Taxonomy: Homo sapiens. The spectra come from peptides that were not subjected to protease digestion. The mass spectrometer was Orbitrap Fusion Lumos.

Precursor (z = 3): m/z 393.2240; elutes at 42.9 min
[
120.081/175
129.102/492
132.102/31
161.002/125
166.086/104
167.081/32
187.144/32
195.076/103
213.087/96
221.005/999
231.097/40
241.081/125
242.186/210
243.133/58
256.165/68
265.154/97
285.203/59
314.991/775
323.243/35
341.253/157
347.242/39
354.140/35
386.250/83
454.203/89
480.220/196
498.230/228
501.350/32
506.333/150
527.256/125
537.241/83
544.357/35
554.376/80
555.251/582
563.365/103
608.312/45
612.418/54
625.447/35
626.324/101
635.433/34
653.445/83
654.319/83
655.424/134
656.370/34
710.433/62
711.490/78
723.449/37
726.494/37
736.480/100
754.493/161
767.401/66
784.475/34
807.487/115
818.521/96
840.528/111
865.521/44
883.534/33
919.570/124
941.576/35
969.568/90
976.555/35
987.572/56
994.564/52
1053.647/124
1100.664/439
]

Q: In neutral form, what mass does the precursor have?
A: 1176.650 Da, i.e. (m/z − 1.00728) × 3.

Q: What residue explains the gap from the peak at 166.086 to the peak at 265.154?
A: The two peaks differ by 99.068; this matches valine (V), residue mass 99.068.

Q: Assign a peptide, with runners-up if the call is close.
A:
- EETRGVLKVF	99%

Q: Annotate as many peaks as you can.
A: 166.09: y(1) | 265.15: y(2) | 506.33: y(4) | 818.52: y(7) | 919.57: y(8) | 241.08: b(2)-H2O | 498.23: b(4)-H2O | 555.25: b(5)-H2O | 654.32: b(6)-H2O | 767.40: b(7)-H2O | 994.56: b(9)-H2O | 231.10: a(2) | 341.25: int(VLK) | 120.08: immonium F

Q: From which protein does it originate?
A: Histone H4 (H4C1, P62805), residues 53 to 62.